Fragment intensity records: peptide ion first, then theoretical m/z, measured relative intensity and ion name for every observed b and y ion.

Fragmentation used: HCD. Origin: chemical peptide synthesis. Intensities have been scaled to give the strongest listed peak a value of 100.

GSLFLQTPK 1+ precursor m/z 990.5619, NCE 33
147.113 = 25 y1 / 244.166 = 100 y2 / 258.145 = 78 b3 / 345.213 = 63 y3 / 405.213 = 95 b4 / 473.272 = 50 y4 / 518.297 = 37 b5 / 586.356 = 25 y5 /
733.424 = 14 y6 / 747.404 = 19 b7

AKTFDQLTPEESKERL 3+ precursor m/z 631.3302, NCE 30
132.102 = 12 y1 / 200.139 = 37 b2 / 288.203 = 4 y2 / 301.187 = 8 b3 / 316.690 = 8 y5++ / 346.174 = 4 b6++ / 402.716 = 2 b7++ / 417.246 = 6 y3 /
448.255 = 2 b4 / 453.240 = 10 b8++ / 494.259 = 85 y8++ / 544.783 = 17 y9++ / 563.282 = 8 b5 / 566.288 = 4 b10++ / 601.325 = 8 y10++ / 632.373 = 21 y5 /
665.354 = 8 y11++ / 674.325 = 8 b12++ / 691.341 = 15 b6 / 722.868 = 17 y12++ / 738.372 = 2 b13++ / 761.415 = 23 y6 / 796.402 = 17 y13++ / 804.425 = 19 b7 /
846.926 = 42 y14++ / 880.944 = 6 b15++ / 890.458 = 13 y7 / 905.473 = 12 b8 / 987.511 = 100 y8 / 1088.558 = 21 y9 / 1201.642 = 6 y10

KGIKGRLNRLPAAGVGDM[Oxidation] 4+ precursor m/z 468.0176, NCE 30
166.053 = 38 y1 / 186.124 = 2 b2 / 281.080 = 9 y2 / 299.208 = 2 b3 / 338.102 = 3 y3 / 459.293 = 3 b13+++ / 478.300 = 25 b14+++ / 511.323 = 21 b15+++ /
512.330 = 2 b9++ / 530.330 = 42 b16+++ / 568.672 = 100 b17+++ / 652.917 = 8 b12++ / 688.436 = 10 b13++ / 716.947 = 43 b14++ / 766.481 = 3 b15++ / 794.992 = 3 b16++

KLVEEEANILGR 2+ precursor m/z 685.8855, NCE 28
175.119 = 7 y1 / 232.140 = 20 y2 / 242.186 = 27 b2 / 341.255 = 33 b3 / 345.224 = 15 y3 / 458.309 = 6 y4 / 470.297 = 12 b4 / 565.296 = 2 y10++ /
572.352 = 14 y5 / 599.340 = 11 b5 / 621.838 = 3 y11++ / 643.389 = 31 y6 / 728.383 = 8 b6 / 772.431 = 35 y7 / 799.420 = 5 b7 / 901.474 = 48 y8 /
913.463 = 4 b8 / 1026.547 = 6 b9 / 1030.516 = 78 y9 / 1129.585 = 100 y10 / 1139.631 = 6 b10 / 1196.652 = 1 b11 / 1242.669 = 41 y11

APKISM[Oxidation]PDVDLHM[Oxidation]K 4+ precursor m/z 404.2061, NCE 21
147.113 = 2 y1 / 169.097 = 4 b2 / 216.107 = 3 y3++ / 272.649 = 33 y4++ / 294.148 = 4 y2 / 322.675 = 10 b6++ / 324.160 = 12 y8+++ / 330.163 = 2 y5++ /
373.172 = 1 y9+++ / 379.697 = 9 y6++ / 410.276 = 2 b4 / 428.715 = 6 b8++ / 431.207 = 8 y3 / 437.210 = 3 y7++ / 478.250 = 1 b9++ / 482.576 = 19 y12+++ /
485.737 = 88 y8++ / 497.308 = 6 b5 / 514.927 = 100 y13+++ / 535.763 = 6 b10++ / 544.291 = 5 y4 / 559.254 = 2 y9++ / 602.770 = 3 y10++ / 644.344 = 6 b6 /
659.318 = 15 y5 / 723.360 = 2 y12++ / 758.387 = 6 y6 / 873.413 = 3 y7 / 970.466 = 2 y8

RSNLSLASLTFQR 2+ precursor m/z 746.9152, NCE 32
175.119 = 100 y1 / 244.140 = 11 b2 / 303.178 = 9 y2 / 358.183 = 8 b3 / 450.246 = 14 y3 / 471.267 = 9 b4 / 522.296 = 10 b10++ / 551.294 = 11 y4 /
558.299 = 15 b5 / 664.378 = 8 y5 / 671.383 = 15 b6 / 742.421 = 23 b7 / 751.410 = 15 y6 / 822.447 = 19 y7 / 829.453 = 16 b8 / 935.531 = 15 y8 /
942.537 = 33 b9 / 1022.563 = 28 y9 / 1043.584 = 32 b10 / 1135.647 = 11 y10 / 1190.653 = 27 b11 / 1249.690 = 16 y11 / 1318.711 = 29 b12 / 1336.722 = 47 y12

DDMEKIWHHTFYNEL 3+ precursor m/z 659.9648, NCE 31
132.102 = 100 y1 / 231.061 = 20 b2 / 261.145 = 6 y2 / 362.102 = 15 b3 / 491.144 = 14 b4 / 530.746 = 12 y8++ / 596.764 = 11 b9++ / 619.239 = 5 b5 /
647.288 = 38 b10++ / 720.822 = 57 b11++ / 732.323 = 20 b6 / 802.354 = 44 b12++ / 859.375 = 99 b13++ / 918.403 = 8 b7 / 923.896 = 49 b14++ / 1055.462 = 14 b8 /
1060.485 = 5 y8 / 1192.520 = 9 b9